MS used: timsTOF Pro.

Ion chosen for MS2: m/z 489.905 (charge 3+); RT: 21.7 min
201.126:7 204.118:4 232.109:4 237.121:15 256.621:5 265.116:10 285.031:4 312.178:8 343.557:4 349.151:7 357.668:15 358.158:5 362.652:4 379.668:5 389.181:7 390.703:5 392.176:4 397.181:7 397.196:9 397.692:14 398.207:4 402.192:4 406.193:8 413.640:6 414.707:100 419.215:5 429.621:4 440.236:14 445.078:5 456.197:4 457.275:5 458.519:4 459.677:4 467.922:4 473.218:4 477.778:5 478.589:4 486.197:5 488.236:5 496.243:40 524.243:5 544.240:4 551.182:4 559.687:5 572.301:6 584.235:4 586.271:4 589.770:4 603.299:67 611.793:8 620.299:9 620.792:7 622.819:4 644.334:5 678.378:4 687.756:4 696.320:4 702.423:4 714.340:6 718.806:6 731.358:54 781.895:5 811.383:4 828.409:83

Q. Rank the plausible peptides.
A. EVFTYPQYQHR (confidence 0.99)

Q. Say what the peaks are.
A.
ion	m/z
y6++	414.71
y6+	828.41
y4+	603.30
y5+	731.36
y7++	496.24
y5-NH3++	357.67
y3+	440.24
internal-TY	265.12
y9++	620.30
y6-NH3++	406.19
y2+	312.18
internal-YPQ	389.18
y6-NH3+	811.38
y4-NH3+	586.27

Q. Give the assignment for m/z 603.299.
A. The peak at m/z 603.299 is the ion y4+, which here means the last 4 residues (YQHR), charge 1+.

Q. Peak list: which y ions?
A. y2, y3, y4, y5, y6, y7 and y9.

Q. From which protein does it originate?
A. P24 oleosin (LOC101509783, A0A1S2XJM3, Cicer arietinum), residues 30 to 40.